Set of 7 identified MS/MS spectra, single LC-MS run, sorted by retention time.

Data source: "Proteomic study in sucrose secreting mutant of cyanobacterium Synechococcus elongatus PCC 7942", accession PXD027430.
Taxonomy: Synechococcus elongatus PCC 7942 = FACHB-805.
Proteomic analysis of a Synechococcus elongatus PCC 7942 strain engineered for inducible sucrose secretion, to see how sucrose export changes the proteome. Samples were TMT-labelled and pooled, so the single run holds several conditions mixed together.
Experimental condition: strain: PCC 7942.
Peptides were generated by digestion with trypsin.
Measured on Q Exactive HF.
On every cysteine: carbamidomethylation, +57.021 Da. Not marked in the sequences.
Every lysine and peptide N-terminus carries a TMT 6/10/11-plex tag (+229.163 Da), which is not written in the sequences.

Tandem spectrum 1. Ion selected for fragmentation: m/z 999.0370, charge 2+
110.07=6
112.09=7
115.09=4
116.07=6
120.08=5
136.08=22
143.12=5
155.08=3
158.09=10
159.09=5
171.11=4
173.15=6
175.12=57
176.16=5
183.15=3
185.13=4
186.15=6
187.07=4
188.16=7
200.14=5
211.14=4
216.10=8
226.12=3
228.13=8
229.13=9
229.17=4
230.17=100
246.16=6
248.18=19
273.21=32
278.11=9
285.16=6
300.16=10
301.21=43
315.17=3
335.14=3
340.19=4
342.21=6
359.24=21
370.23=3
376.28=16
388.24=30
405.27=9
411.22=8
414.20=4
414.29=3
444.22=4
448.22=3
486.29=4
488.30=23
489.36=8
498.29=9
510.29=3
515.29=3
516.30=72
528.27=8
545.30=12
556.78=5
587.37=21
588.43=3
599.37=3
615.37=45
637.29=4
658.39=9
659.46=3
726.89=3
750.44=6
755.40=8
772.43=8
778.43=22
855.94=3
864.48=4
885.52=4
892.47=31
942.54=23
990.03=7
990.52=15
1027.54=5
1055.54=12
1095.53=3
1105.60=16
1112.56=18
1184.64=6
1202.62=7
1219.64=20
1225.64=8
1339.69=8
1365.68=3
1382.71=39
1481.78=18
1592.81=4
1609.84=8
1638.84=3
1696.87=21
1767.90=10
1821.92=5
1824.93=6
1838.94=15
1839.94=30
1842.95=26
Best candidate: ASQVYNYGLNLGELAR
Match confidence: secure, 99%
Backbone bonds with an ion: 14 of 15; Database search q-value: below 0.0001; Measured neutral mass: 1996.059 Da
Labelled peaks:
- whole tag, 230.17
- b3, 516.30
- y1, 175.12
- b4, 615.37
- b1, 301.21
- y12, 1382.71
- a1, 273.21
- b6, 892.47
- b2, 388.24
- a3, 488.30
- y9, 942.54
- b5, 778.43
- immonium Y, 136.08
- y3, 359.24
- a4, 587.37
- y15, 1696.87
- y11, 1219.64
- y13, 1481.78
- b8, 1112.56
- y10, 1105.60
- prec-NH3++, 990.52
- y5, 545.30
- b7, 1055.54
- y1-NH3, 158.09
- int(LGE), 300.16
- y6, 658.39
- b3-H2O, 498.29
- int(YN), 278.11
- y2-NH3, 229.13
- b10, 1339.69
- b9, 1225.64
- int(QV), 228.13
- y7-NH3, 755.40
- int(SQ), 216.10
- y14, 1609.84
- y5-NH3, 528.27
- y7, 772.43
- immonium R-NH3, 112.09
- y11-NH3, 1202.62
- prec-H2O++, 990.03
- a5, 750.44
- y2, 246.16
- y3-NH3, 342.21
- int(GLN), 285.16
- int(GL-CO), 143.12
- int(QV-CO), 200.14
- a7, 1027.54
- a6, 864.48
- int(GE), 187.07
- y8, 885.52
- int(GL), 171.11
- int(NLGE), 414.20
- int(LA), 185.13
- y14-NH3, 1592.81
- b13, 1638.84
- y12-NH3, 1365.68
- int(SQV), 315.17
- b8-NH3, 1095.53
- int(NYG), 335.14
- b2-H2O, 370.23
- int(NYGL), 448.22

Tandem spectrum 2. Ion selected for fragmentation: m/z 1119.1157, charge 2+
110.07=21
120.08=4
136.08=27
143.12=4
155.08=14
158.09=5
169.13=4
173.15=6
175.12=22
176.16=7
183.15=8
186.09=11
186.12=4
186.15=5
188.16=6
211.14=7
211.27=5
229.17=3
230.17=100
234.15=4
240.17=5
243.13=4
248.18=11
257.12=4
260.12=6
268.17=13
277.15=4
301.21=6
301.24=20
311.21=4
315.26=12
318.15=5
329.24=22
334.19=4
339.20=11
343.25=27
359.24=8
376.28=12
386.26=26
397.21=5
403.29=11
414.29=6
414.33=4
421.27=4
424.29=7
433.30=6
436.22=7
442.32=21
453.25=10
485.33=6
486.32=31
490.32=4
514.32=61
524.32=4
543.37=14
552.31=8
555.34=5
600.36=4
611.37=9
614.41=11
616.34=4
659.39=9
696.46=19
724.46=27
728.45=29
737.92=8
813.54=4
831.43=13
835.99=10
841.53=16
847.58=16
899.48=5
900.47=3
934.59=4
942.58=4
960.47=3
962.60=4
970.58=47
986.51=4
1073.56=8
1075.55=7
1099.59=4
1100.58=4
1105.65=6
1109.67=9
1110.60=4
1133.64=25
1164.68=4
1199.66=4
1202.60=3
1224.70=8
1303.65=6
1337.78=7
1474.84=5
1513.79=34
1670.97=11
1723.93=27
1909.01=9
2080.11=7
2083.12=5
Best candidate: VGQPLPLTELESQGAELAR
Match confidence: secure, 99%
Backbone bonds with an ion: 13 of 18; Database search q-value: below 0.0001; Measured neutral mass: 2236.217 Da
Labelled peaks:
- whole tag, 230.17
- b3, 514.32
- y14, 1513.79
- a3, 486.32
- b5, 724.46
- y16, 1723.93
- b2, 386.26
- b1, 329.24
- y1, 175.12
- a1, 301.24
- a5, 696.46
- y8, 831.43
- int(QPL), 339.20
- b4, 611.37
- y18, 1909.01
- y3, 359.24
- y10, 1073.56
- y12, 1303.65
- y1-NH3, 158.09
- y6, 616.34
- prec-NH3++, 1110.60
- b7, 934.59
- int(QGA), 257.12
- b9, 1164.68
- y11, 1202.60
- y9, 960.47
Further peaks fit a co-eluting peptide: LVTANLEYPGLANVPVHLDFDKNK [z=3] - y1 376.28, b2 442.32, y2 490.32, b3 543.37, b4 614.41, b5 728.45, b6 841.53, y3 847.58, y4 962.60, b7 970.58, y5 1109.67, b8 1133.64, y6 1224.70, y7 1337.78, y8 1474.84, y10 1670.97

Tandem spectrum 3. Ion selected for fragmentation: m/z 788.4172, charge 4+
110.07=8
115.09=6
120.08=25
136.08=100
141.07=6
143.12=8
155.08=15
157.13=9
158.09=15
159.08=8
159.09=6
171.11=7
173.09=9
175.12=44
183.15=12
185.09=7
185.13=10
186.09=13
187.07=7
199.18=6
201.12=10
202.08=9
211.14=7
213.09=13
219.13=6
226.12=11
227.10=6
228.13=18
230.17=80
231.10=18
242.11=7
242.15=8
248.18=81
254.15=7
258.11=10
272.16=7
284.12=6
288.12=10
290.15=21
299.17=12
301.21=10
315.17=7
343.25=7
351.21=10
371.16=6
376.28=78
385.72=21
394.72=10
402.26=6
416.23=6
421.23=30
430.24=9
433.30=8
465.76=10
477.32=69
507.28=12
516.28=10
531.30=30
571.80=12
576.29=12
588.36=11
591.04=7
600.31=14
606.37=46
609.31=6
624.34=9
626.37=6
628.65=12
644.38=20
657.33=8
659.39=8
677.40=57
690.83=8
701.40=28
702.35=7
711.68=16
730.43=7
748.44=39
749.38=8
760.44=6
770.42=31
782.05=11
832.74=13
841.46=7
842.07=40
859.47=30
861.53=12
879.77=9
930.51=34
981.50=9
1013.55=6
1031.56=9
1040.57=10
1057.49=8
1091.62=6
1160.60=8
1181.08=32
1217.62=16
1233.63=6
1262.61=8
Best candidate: ATELGSAATEGLSNLQESATELAAETK
Match confidence: secure, 99%
Backbone bonds with an ion: 17 of 26; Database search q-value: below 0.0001; Measured neutral mass: 3149.640 Da
Labelled peaks:
- whole tag, 230.17
- y1, 376.28
- y2, 477.32
- y4, 677.40
- y3, 606.37
- y5, 748.44
- b8, 930.51
- b6-H2O, 770.42
- b3, 531.30
- b7, 859.47
- b5, 701.40
- b4, 644.38
- b11, 1217.62
- y6, 861.53
- y3-H2O, 588.36
- int(TEG), 288.12
- b1, 301.21
- b9, 1031.56
- y4-H2O, 659.39
- b10, 1160.60
- b7-H2O, 841.46
- y5-H2O, 730.43
- int(LSN), 315.17
- y8, 1091.62
- b4-H2O, 626.37
- b2, 402.26
- b9-H2O, 1013.55

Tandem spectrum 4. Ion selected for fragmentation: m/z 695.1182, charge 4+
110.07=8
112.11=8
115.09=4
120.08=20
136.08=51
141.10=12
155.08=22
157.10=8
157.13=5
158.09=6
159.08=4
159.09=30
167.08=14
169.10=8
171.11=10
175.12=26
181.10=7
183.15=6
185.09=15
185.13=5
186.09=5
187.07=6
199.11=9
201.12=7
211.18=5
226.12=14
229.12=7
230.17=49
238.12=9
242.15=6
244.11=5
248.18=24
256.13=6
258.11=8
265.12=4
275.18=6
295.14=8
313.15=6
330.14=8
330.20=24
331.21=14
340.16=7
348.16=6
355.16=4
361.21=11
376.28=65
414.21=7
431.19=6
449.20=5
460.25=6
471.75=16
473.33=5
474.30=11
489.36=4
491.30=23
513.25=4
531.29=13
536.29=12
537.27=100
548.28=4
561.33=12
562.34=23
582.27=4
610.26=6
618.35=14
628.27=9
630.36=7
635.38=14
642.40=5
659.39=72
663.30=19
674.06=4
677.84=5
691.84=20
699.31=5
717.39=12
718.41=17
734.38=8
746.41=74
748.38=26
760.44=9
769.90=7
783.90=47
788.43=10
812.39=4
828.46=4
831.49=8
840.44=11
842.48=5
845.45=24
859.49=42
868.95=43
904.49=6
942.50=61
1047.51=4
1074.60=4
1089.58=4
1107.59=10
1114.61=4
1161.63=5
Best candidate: MLSGQLPTGWADALPSYTPADK
Match confidence: secure, 99%
Backbone bonds with an ion: 13 of 21; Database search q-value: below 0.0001; Measured neutral mass: 2776.444 Da
Labelled peaks:
- b5, 746.41
- y4, 659.39
- y1, 376.28
- immonium Y, 136.08
- whole tag, 230.17
- b6, 859.49
- immonium W, 159.09
- y4++, 330.20
- y3, 562.34
- y2, 491.30
- a5, 718.41
- b4, 618.35
- b3, 561.33
- b2, 474.30
- b1, 361.21
- y8, 1107.59
- y5, 760.44
- int(PTGWAD), 628.27
- int(PTG-H2O), 238.12
- a6, 831.49
- int(PSY-H2O), 330.14
- int(ADA), 258.11
- int(PTG), 256.13
- int(PSY), 348.16
- int(PSYT), 449.20
- y8-H2O, 1089.58
- int(PTGWA), 513.25
- b9, 1114.61

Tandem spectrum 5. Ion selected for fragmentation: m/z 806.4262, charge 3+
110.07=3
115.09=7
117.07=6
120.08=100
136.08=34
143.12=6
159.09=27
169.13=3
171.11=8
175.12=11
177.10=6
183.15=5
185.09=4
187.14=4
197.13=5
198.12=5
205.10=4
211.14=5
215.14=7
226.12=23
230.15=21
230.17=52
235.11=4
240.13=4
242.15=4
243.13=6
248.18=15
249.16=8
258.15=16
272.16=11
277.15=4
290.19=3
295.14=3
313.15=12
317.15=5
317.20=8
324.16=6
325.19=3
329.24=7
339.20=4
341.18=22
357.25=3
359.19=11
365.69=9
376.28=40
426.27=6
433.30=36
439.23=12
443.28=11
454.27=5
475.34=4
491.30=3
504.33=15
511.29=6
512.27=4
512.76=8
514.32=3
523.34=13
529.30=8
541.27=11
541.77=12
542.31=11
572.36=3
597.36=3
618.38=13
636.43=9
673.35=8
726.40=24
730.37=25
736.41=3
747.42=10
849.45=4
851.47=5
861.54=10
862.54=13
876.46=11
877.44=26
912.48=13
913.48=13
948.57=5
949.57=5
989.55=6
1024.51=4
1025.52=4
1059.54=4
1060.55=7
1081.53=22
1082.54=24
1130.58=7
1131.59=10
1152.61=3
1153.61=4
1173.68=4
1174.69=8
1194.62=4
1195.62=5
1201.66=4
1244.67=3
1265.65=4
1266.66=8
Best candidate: SPGAMGFFGLAYLEENAGK
Match confidence: secure, 99%
Backbone bonds with an ion: 16 of 18; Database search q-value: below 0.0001; Measured neutral mass: 2416.257 Da
Labelled peaks:
- immonium F, 120.08
- whole tag, 230.17
- y1, 376.28
- y2, 433.30
- immonium Y, 136.08
- b7, 877.44
- b6, 730.37
- b9 M+1, 1082.54
- int(PGA), 226.12
- b9, 1081.53
- y3, 504.33
- y4, 618.38
- a3, 443.28
- y6, 876.46
- b4, 542.31
- y5, 747.42
- b1, 317.20
- b5, 673.35
- y7, 989.55
- b10 M+1, 1195.62
- b11, 1265.65
- int(GLA), 242.15
- b8 M+1, 1025.52
- y8 M+1, 1153.61
- b8, 1024.51
- a7, 849.45
- b10, 1194.62
- a4, 514.32
- y8, 1152.61
Further peaks fit a co-eluting peptide: VNPGEWFALPQSPQLFK [z=3] - y2 523.34, b4 597.36, y3 636.43, b5 726.40, y5 861.54, b6 912.48, y6 948.57, b7 1059.54, b8 1130.58, y8 1173.68

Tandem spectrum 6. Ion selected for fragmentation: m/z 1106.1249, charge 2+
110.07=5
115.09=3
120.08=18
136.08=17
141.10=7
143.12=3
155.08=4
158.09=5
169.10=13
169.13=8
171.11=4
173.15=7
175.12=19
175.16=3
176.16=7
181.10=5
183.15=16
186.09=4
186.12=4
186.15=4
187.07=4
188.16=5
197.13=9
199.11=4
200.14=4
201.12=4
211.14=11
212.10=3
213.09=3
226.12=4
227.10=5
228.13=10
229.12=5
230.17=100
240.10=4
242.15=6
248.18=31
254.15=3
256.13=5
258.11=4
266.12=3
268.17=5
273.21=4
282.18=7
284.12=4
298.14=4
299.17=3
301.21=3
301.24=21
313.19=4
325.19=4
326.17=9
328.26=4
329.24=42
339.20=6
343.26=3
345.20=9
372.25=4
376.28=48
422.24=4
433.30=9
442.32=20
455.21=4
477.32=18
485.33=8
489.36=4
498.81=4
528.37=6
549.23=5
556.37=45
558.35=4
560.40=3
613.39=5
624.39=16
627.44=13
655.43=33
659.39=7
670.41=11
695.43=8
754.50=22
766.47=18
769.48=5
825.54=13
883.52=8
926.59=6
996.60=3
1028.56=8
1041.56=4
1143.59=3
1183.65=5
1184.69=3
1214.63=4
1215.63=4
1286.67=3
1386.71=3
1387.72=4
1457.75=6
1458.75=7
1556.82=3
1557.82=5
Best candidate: VLNVVATAADFDAAFTK
Match confidence: secure, 99%
Backbone bonds with an ion: 15 of 16; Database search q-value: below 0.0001; Measured neutral mass: 2210.235 Da
Labelled peaks:
- whole tag, 230.17
- y1, 376.28
- b3, 556.37
- b1, 329.24
- b4, 655.43
- b5, 754.50
- a1, 301.24
- b2, 442.32
- y2, 477.32
- immonium F, 120.08
- y5, 766.47
- y3, 624.39
- a4, 627.44
- b6, 825.54
- y4, 695.43
- y7, 1028.56
- y12 M+1, 1458.75
- y12, 1457.75
- a3, 528.37
- b7, 926.59
- y13 M+1, 1557.82
- y11 M+1, 1387.72
- int(AAD), 258.11
- y9 M+1, 1215.63
- y9, 1214.63
- int(NVV), 313.19
- y8, 1143.59
- y11, 1386.71
- y13, 1556.82

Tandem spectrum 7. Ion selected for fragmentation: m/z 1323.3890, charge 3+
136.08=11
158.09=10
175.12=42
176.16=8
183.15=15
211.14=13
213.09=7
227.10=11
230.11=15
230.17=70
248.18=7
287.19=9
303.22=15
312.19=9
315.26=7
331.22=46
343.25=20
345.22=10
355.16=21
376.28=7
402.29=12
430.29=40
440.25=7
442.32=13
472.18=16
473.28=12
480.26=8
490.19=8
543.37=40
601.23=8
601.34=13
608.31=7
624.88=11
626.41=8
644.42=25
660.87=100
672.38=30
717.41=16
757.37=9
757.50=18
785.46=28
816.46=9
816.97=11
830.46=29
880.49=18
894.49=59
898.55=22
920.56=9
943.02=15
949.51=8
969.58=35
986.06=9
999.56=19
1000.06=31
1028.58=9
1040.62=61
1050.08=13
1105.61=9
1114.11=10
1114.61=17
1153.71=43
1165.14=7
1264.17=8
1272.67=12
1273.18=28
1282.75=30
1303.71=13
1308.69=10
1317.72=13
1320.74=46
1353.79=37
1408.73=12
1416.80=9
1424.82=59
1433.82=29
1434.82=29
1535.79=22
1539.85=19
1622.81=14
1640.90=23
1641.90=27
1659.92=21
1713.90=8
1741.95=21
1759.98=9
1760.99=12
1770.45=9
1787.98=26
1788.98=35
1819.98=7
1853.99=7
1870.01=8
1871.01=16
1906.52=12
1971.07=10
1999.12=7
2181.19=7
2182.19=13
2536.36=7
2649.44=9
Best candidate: TVLTIYREDLPEQPLTQTTDAAEIAALLAQQGLR
Match confidence: secure, 99%
Backbone bonds with an ion: 29 of 33; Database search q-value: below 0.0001; Measured neutral mass: 3967.145 Da
Labelled peaks:
- b9++, 660.87
- whole tag, 230.17
- y10, 1040.62
- y14, 1424.82
- b13++, 894.49
- b1, 331.22
- b9, 1320.74
- y11, 1153.71
- y1, 175.12
- b2, 430.29
- b3, 543.37
- y13, 1353.79
- y9, 969.58
- b13 M+1, 1788.98
- b15++ M+1, 1000.06
- y6, 672.38
- y12, 1282.75
- b10, 1433.82
- b10 M+1, 1434.82
- b12++, 830.46
- b20++ M+1, 1273.18
- y7, 785.46
- b12-H2O, 1641.90
- b13, 1787.98
- b4, 644.42
- y16, 1640.90
- y8, 898.55
- int(PEQ), 355.16
- y17, 1741.95
- b12, 1659.92
- y15, 1539.85
- b15++, 999.56
- b5, 757.50
- b17++ M+1, 1114.61
- b10++, 717.41
- y18 M+1, 1871.01
- int(LP-CO), 183.15
- a1, 303.22
- b14++, 943.02
- int(TQ), 230.11
- int(LP), 211.14
- b9-NH3, 1303.71
- y5, 601.34
- prec-NH3+++, 1317.72
- b16++, 1050.08
- y21 M+1, 2182.19
- a2, 402.29
- b20++, 1272.67
- a13 M+1, 1760.99
- y4, 473.28
- int(PE), 227.10
- immonium Y, 136.08
- y3, 345.22
- y1-NH3, 158.09
- b17++, 1114.11
- b17-NH3++, 1105.61
- int(PLT), 312.19
- a13, 1759.98
- b10-NH3, 1416.80
- b6, 920.56
- b20-NH3++, 1264.17
- y18, 1870.01
- b4-H2O, 626.41
- int(QPLT), 440.25
- y21, 2181.19